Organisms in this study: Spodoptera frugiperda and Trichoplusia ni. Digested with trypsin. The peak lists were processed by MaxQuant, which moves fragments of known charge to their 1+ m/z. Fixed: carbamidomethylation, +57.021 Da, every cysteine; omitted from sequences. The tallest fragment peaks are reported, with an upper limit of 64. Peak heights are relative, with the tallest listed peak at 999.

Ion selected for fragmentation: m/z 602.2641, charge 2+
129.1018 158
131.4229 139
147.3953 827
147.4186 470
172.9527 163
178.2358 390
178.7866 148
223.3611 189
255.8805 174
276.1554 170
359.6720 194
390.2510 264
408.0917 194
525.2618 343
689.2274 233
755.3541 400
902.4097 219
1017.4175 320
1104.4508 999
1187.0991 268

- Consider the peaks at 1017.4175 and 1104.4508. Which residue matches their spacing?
  That is a gap of 87.0333, so it matches serine (S) (residue mass 87.0320).

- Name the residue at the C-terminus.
  K, that is, lysine.

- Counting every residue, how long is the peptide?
  Length: 11 residues.

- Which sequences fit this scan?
  VSDM(+15.99)TESSFGK (confident, 99%)

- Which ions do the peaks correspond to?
  129.1018 (y1-H2O); 525.2618 (y5); 755.3541 (y7); 1017.4175 (y9); 1104.4508 (y10)

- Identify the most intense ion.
  Peak at m/z 1104.4508, assigned y10: the last 10 residues (SDMTESSFGK), charge 1+.

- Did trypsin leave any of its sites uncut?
  The peptide contains none.